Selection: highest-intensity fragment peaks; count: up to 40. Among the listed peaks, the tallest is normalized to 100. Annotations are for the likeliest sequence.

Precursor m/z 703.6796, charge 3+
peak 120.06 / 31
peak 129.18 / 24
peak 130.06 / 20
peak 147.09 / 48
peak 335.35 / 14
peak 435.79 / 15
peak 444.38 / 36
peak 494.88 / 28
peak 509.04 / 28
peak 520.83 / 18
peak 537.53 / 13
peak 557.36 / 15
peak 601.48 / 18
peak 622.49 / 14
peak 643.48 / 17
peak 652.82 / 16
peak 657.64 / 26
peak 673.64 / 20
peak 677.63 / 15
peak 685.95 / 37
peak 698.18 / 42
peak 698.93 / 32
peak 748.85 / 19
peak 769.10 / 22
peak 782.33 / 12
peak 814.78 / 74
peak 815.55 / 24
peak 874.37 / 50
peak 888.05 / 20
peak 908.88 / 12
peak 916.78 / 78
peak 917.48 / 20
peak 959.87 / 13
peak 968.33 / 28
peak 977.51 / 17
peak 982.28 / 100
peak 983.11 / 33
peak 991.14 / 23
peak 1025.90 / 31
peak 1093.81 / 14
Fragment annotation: 147.09 [y1 +K], 335.35 [y3 +GM], 444.38 [b7++], 509.04 [b8++ +E], 557.36 [b9++ +P], 657.64 [b11++ +SL], 685.95 [b12++ +G], 814.78 [b14++ +PC[Carbamidomethyl]], 888.05 [b15++ +F], 916.78 [b16++ +G], 982.28 [b17++ +M], 129.18 [a1 or y1-H2O], 120.06 [imm F]
Rank 1: RAVMC[Carbamidomethyl]LREPSLGPC[Carbamidomethyl]FGMK (near certain, 99%)
Molecular formula: C89H149N27O24S4
Intensity explained: 47%
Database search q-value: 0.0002
Protein match: Formate--tetrahydrofolate ligase (fhs, A9VZT0)

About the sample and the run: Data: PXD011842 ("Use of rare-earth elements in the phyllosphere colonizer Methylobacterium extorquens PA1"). The material is from Methylorubrum extorquens PA1. Conditions of this sample: strain: PA1; material: bacterial cells. Enzymatic digestion was performed using trypsin. These are HCD spectra acquired on Orbitrap Fusion. The fragment scans are low resolution (about ±0.5 m/z).